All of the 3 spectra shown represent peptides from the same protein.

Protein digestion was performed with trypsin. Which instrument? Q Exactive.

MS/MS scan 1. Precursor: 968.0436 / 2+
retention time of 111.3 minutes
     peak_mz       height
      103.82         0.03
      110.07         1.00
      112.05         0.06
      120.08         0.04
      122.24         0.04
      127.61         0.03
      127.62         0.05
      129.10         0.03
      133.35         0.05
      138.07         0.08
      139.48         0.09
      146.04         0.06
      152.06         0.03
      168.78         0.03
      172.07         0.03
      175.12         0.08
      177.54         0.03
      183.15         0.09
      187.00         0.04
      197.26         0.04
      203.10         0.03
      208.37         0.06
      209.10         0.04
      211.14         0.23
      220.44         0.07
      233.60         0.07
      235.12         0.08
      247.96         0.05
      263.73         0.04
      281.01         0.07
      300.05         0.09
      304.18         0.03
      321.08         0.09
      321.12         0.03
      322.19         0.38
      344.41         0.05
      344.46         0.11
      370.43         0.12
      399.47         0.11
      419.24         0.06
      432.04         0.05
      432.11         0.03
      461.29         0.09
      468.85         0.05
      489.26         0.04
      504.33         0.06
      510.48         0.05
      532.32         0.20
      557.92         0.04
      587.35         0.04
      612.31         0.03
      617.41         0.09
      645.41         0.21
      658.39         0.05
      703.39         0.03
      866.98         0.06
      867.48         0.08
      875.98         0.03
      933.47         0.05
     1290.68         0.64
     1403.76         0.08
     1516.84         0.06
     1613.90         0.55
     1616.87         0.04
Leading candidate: LAHPIIPFITETIWQR
Confidence: very high, 99%
Matched peaks: y1 (175.12) | y3 (489.26) | y5 (703.39) | y7 (933.47) | y10 (1290.68) | y11 (1403.76) | y12 (1516.84) | y13 (1613.90) | y14 2+ (875.98) | b3 (322.19) | b4 (419.24) | b5 (532.32) | b6 (645.41) | y14-H2O 2+ (866.98) | b3-H2O (304.18) | a5 (504.33) | a6 (617.41) | int PI-CO (183.15) | int AH (209.10) | int PI (211.14) | int HP (235.12) | int HPII (461.29) | immonium H (110.07) | immonium F (120.08) | y14-H2O 2+ 13C (867.48)

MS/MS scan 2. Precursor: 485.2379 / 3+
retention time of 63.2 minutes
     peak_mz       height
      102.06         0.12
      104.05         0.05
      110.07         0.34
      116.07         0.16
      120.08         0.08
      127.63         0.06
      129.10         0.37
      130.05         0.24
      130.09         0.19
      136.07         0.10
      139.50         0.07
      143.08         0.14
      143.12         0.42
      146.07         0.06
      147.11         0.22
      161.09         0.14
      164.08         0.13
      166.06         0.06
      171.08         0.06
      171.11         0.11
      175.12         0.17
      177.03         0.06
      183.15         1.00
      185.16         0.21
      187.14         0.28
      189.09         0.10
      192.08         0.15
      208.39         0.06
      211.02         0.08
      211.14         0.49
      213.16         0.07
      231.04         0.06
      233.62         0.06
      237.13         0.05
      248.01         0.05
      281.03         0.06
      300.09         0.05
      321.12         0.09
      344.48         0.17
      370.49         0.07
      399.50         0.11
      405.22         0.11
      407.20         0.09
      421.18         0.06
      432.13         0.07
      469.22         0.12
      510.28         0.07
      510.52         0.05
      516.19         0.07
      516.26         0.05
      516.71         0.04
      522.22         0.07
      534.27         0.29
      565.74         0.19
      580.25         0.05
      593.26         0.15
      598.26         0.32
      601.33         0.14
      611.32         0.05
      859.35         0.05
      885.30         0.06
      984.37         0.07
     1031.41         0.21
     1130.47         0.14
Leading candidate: IPIVGDEHADMEK
Confidence: very high, 99%
Matched peaks: y1 (147.11) | y3 (407.20) | y4 (522.22) | y5 (593.26) | y7 (859.35) | y9 (1031.41) | y10 (1130.47) | y10 2+ (565.74) | b2 (211.14) | y1-H2O (129.10) | y1-NH3 (130.09) | y7-H2O 2+ (421.18) | a2 (183.15) | immonium E (102.06) | immonium M (104.05) | immonium H (110.07)

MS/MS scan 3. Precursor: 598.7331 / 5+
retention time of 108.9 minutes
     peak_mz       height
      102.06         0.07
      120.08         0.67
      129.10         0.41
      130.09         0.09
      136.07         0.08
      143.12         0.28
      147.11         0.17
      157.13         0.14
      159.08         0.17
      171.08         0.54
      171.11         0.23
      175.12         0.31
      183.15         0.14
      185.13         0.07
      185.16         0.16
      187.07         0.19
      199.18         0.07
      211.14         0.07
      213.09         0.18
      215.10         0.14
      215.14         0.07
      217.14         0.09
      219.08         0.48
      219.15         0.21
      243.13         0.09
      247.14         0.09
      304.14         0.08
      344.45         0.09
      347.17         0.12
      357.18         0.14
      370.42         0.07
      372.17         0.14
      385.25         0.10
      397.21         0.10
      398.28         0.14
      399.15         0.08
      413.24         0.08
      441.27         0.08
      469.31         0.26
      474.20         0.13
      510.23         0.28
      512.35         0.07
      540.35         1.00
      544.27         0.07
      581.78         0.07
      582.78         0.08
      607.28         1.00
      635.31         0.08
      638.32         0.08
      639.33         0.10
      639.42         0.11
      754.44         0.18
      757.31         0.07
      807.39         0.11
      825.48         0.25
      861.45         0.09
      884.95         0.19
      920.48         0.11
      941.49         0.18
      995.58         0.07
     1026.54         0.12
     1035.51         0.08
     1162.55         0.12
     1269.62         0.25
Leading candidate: KAVVAAVDALGLLEEIKPHDLTVPYGDR
Confidence: very high, 99%
Matched peaks: y1 (175.12) | y3 (347.17) | y4 (510.23) | y5 (607.28) | y5 2+ (304.14) | y7 (807.39) | y8 (920.48) | y9 (1035.51) | y11 (1269.62) | y11 2+ (635.31) | y15 2+ (884.95) | y16 2+ (941.49) | y18 2+ (1026.54) | b4 (398.28) | b5 (469.31) | b6 (540.35) | b7 (639.42) | b8 (754.44) | b9 (825.48) | b9 2+ (413.24) | b11 (995.58) | a6 (512.35) | int AV-CO (143.12) | int AL-CO (157.13) | int DA-CO (159.08) | int AV (171.11) | int AL (185.13) | int DA (187.07) | int VD (215.10) | int LT (215.14) | int LE (243.13) | int AAVD (357.18) | int LEE (372.17) | immonium E (102.06) | immonium Y (136.07)

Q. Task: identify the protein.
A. Valine--tRNA ligase (valS, Q8XCB3, Escherichia coli).

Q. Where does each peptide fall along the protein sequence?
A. IPIVGDEHADMEK (259-271), KAVVAAVDALGLLEEIKPHDLTVPYGDR (342-369), LAHPIIPFITETIWQR (749-764).

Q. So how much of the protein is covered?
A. 57 of 951 residues, which is 6%.